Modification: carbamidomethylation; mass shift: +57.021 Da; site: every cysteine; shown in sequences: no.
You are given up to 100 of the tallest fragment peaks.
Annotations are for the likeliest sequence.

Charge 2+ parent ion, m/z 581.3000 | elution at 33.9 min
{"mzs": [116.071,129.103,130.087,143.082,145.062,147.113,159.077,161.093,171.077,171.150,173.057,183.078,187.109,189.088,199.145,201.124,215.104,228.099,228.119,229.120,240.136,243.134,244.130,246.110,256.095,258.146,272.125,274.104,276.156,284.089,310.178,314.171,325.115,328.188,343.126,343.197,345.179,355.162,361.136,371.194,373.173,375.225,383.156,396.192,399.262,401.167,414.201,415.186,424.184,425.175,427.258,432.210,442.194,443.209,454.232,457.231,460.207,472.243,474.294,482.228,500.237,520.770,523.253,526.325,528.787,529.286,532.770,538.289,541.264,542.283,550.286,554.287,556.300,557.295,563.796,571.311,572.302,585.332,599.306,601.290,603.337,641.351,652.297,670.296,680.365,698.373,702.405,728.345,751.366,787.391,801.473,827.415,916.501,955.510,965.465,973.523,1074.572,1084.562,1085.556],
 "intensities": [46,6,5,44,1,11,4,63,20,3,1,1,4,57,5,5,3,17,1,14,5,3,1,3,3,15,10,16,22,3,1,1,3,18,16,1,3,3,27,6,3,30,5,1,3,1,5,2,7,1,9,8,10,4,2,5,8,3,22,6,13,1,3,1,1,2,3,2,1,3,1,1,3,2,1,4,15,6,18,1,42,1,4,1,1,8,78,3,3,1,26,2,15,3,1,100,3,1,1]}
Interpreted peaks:
129.103 y1-H2O
130.087 y1-NH3
145.062 internal GD-CO
147.113 y1
159.077 internal TG
161.093 a2
171.077 b2-H2O
171.150 internal VV-CO
173.057 internal GD
187.109 internal DV-CO
189.088 b2
199.145 internal VV
201.124 internal VE-CO
215.104 internal DV
228.099 b3-H2O
229.120 internal VE
246.110 b3
256.095 internal TGD-H2O
258.146 y2-H2O
272.125 internal GDV
274.104 internal TGD
276.156 y2
310.178 internal VVE-H2O
314.171 internal DVV
328.188 internal VVE
343.126 b4-H2O
343.197 y6-NH3^2+
361.136 b4
371.194 internal GDVV
373.173 internal TGDV
375.225 y3
427.258 internal VVEV
432.210 a5
442.194 b5-H2O
457.231 internal EVVE
460.207 b5
474.294 y4
528.787 y10-H2O^2+
541.264 b6-H2O
572.302 p-H2O^2+
585.332 y5-H2O
603.337 y5
702.405 y6
787.391 b8
801.473 y7
916.501 y8
955.510 y9-H2O
973.523 y9
1074.572 y10
Candidates, best first:
  STGDVVEVVEK (90%)
Modified residues: none
Molecular formula: C49H84N12O20
Precursor mass error: -6.1 ppm
Explained intensity: 75%

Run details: Sample: Homo sapiens. Fragmentation type: HCD.